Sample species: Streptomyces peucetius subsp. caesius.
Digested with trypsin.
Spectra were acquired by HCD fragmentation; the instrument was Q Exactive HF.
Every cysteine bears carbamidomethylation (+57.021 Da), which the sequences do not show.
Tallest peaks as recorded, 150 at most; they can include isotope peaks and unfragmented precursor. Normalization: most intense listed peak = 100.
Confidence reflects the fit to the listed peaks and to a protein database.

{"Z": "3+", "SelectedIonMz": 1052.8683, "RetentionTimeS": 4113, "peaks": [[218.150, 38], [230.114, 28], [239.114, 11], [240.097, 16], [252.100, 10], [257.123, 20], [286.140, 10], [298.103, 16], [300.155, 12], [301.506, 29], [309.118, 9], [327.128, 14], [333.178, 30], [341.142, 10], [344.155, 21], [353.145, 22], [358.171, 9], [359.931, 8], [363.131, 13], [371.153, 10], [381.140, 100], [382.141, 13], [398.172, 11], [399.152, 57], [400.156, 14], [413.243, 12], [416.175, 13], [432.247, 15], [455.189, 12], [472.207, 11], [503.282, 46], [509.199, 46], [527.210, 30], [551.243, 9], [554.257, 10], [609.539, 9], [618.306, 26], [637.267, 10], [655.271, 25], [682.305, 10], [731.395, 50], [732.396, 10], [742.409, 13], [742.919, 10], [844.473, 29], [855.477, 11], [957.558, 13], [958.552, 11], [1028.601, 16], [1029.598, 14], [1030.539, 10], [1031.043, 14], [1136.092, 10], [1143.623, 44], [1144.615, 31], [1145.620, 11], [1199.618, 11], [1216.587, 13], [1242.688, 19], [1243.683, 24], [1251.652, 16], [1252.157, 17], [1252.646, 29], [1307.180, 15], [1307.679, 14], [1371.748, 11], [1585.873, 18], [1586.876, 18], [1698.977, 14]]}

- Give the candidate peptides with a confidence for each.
  [Gln->pyro-Glu]-QDATQQSQQVETMITNKVDALILDAVDAK
Posterior probability: 99%

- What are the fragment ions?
  218.150 [y(2)], 333.178 [y(3)], 432.247 [y(4)], 503.282 [y(5)], 618.306 [y(6)], 731.395 [y(7)], 844.473 [y(8)], 957.558 [y(9)], 1028.601 [y(10)], 1143.623 [y(11)], 1242.688 [y(12)], 1585.873 [y(15)], 1698.977 [y(16)], 1030.539 [y(19)++], 1251.652 [y(23)++], 298.103 [b(3)], 399.152 [b(4)], 527.210 [b(5)], 655.271 [b(6)], 1199.618 [y(22)-NH3++], 1307.180 [y(24)-NH3++], 381.140 [b(4)-H2O], 509.199 [b(5)-H2O], 637.267 [b(6)-H2O], 371.153 [a(4)], 230.114 [int. TQ], 257.123 [int. QQ], 286.140 [int. VDA], 300.155 [int. DAL], 344.155 [int. QQS], 358.171 [int. TQQ], 416.175 [int. DATQ], 382.141 [b(4)-H2O M+1], 400.156 [b(4) M+1], 732.396 [y(7) M+1], 1029.598 [y(10) M+1], 1031.043 [y(19)++ M+1], 1243.683 [y(12) M+1], 1252.157 [y(23)++ M+1], 1307.679 [y(24)-NH3++ M+1], 1586.876 [y(15) M+1]